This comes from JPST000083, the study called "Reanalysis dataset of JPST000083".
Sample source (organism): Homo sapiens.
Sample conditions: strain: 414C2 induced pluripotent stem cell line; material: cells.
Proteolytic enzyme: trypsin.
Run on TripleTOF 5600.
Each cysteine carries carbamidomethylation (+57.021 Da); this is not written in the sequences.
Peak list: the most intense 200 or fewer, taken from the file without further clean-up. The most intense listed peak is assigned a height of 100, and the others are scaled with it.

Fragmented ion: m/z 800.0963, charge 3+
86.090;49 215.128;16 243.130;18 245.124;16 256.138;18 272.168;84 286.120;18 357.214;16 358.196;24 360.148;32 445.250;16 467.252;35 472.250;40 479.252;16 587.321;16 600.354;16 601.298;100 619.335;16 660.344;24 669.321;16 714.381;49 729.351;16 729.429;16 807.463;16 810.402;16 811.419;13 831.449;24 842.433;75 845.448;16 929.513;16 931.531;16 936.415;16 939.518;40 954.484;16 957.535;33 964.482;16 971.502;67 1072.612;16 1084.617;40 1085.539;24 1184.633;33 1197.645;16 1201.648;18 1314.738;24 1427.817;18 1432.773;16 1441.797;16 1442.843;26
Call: VGAGSLPDFLPFLLEQIEAEPR (90%)
Monoisotopic mass: 2397.2580 Da
Species: Homo sapiens
Order taken from the database: V1-L10, P11-F12, A19-E20, P21-R22
Marked peaks: {"272.168": "y2", "467.252": "b6-H2O", "472.250": "y4", "601.298": "y5", "714.381": "y6", "842.433": "y7", "971.502": "y8", "1197.645": "y10", "1201.648": "b12", "1314.738": "b13", "1427.817": "b14", "1441.797": "y12"}